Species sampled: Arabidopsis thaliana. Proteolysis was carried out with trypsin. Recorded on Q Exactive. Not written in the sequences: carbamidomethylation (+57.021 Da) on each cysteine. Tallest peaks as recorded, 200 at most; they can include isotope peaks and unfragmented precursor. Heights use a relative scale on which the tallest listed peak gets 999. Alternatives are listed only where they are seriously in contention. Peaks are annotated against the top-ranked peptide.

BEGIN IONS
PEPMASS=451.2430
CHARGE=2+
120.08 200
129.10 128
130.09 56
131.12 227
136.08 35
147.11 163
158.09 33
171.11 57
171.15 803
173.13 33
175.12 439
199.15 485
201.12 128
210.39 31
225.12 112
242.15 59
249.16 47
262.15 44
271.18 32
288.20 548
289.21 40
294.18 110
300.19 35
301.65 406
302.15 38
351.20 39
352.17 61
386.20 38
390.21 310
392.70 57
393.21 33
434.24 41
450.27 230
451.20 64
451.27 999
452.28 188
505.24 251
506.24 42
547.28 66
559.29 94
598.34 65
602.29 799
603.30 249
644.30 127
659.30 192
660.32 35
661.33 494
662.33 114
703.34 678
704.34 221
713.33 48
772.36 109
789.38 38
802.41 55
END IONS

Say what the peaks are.
175.12: y1+ | 262.15: y2+ | 390.21: y3+ | 505.24: y4+ | 602.29: y5+ | 301.65: y5++ | 703.34: y6+ | 352.17: y6++ | 802.41: y7+ | 199.15: b2+ | 300.19: b3+ | 158.09: y1-NH3+ | 392.70: y7-H2O++ | 171.15: a2+ | 173.13: internal-VT-CO | 201.12: internal-VT | 302.15: y5++ 13C | 393.21: y7-H2O++ 13C | 506.24: y4+ 13C | 603.30: y5+ 13C | 704.34: y6+ 13C

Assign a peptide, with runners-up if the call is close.
VVTPDQSR
Estimated confidence: very strong, 99%

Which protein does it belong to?
Alpha/beta-Hydrolases superfamily protein (MAB16.20, F4K2Y3), residues 658 to 665; the same sequence is also encoded elsewhere (other genes: 5).

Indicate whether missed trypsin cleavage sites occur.
There are none.

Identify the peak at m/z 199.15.
m/z 199.15, ion b2+, the first 2 residues (VV), charge 1+.

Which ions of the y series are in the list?
y1, y2, y3, y4, y5, y6 and y7.